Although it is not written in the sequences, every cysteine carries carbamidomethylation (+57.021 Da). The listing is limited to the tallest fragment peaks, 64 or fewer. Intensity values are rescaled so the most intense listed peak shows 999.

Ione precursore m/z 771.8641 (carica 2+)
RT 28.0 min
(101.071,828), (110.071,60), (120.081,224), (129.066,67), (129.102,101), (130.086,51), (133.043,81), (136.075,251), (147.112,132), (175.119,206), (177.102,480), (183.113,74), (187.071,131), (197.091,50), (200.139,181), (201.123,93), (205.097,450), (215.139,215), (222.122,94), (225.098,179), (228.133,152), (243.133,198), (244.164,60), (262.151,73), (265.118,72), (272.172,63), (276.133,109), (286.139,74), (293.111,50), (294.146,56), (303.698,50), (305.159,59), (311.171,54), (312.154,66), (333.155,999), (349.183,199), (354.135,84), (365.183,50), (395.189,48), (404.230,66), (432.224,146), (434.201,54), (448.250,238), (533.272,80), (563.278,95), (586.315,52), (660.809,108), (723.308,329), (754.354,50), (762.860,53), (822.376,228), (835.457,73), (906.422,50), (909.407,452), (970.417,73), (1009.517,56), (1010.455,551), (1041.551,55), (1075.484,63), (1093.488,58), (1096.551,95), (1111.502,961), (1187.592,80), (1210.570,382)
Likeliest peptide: GFQVTTSVCDVSSR (very strong)
Chemical formula: C63H103N19O24S; Mass error: -0.5 ppm; Share of listed intensity explained: 73%; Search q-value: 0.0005; Measured neutral mass: 1541.714 Da
Assignments:
imm Q	101.071
imm F	120.081
imm C(cam)	133.043
y1	175.119
a2	177.102
int(VT-H2O)	183.113
int(QV-CO)	200.139
int(VT)	201.123
b2	205.097
int(QV)	228.133
y2	262.151
int(FQ)	276.133
a3	305.159
b3	333.155
y3	349.183
a4	404.230
b4	432.224
y4	448.250
b5	533.272
y5	563.278
y12-H2O++	660.809
y6	723.308
precursor-H2O++	762.860
y7	822.376
y8	909.407
y9	1010.455
y10-H2O	1093.488
y10	1111.502
y11	1210.570

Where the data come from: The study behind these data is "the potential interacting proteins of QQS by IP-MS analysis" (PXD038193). Species of origin: Arabidopsis thaliana. Digestion enzyme: trypsin. Instrument = LTQ; fragmentation = HCD.